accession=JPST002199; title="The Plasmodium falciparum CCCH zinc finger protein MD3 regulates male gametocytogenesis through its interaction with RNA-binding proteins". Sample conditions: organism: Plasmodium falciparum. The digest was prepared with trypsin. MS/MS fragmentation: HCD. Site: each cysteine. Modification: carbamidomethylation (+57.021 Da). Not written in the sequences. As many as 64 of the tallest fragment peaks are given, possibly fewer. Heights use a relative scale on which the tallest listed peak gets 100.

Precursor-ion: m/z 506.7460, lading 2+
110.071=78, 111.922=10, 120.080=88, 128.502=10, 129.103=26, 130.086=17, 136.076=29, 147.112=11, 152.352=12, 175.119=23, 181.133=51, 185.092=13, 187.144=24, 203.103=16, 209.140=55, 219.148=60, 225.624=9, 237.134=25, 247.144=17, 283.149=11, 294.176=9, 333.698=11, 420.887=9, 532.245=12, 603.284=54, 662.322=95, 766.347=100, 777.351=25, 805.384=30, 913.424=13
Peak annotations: 175.119 -> y1, 532.245 -> y4, 603.284 -> y5, 766.347 -> y6, 913.424 -> y7, 247.144 -> b2, 219.148 -> a2, 120.080 -> F immonium, 136.076 -> Y immonium
Peptide call: VFYANNER, probability 0.99
PTMs: none
Chemical formula: C45H65N13O14
Error: +0.1 ppm
Share of listed intensity explained: 42%
Cleavages seen: 5 of 7
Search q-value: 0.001
Observed mass: 1011.477 Da
Order taken from the database: N5-E7